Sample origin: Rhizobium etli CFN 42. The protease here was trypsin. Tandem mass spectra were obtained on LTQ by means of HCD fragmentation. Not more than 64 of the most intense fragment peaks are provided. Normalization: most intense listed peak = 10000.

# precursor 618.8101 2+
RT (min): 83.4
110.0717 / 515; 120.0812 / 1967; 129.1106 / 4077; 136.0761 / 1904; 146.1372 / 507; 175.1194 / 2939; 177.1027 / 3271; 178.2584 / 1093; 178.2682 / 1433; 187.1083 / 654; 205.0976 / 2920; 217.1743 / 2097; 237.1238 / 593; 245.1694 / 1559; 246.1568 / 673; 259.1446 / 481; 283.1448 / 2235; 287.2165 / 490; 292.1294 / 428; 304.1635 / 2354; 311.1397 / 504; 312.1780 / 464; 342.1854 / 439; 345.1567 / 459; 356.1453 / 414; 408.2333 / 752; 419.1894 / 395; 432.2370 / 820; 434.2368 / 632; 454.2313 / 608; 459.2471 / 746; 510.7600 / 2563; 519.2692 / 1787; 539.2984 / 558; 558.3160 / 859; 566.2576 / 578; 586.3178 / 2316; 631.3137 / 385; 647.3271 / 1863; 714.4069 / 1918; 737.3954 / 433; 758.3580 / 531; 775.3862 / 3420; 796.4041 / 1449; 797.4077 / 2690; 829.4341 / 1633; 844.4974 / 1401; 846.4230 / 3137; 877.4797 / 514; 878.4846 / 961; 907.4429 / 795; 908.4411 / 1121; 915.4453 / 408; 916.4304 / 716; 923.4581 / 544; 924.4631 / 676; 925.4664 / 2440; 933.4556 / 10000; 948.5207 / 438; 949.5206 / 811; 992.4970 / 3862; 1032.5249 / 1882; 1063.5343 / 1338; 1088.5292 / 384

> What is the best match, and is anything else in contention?
GFVSAQQSWAR (confidence 99%)

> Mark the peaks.
120.0812 → immonium F
175.1194 → y1
177.1027 → a2
187.1083 → VS internal
205.0976 → b2
246.1568 → y2
304.1635 → b3
345.1567 → SWA internal
432.2370 → y3
519.2692 → y4
647.3271 → y5
758.3580 → y6-NH3
775.3862 → y6
846.4230 → y7
915.4453 → y8-H2O
916.4304 → y8-NH3
933.4556 → y8
1032.5249 → y9

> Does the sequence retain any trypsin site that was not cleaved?
No.

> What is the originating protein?
Protease/lipase ABC transporter, ATP-binding and permease protein (prsD, Q2K593), residues 311 to 321.

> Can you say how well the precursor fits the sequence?
The theoretical value, m/z 618.8096, yields a relative error of +0.7 ppm.

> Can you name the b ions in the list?
b2 and b3.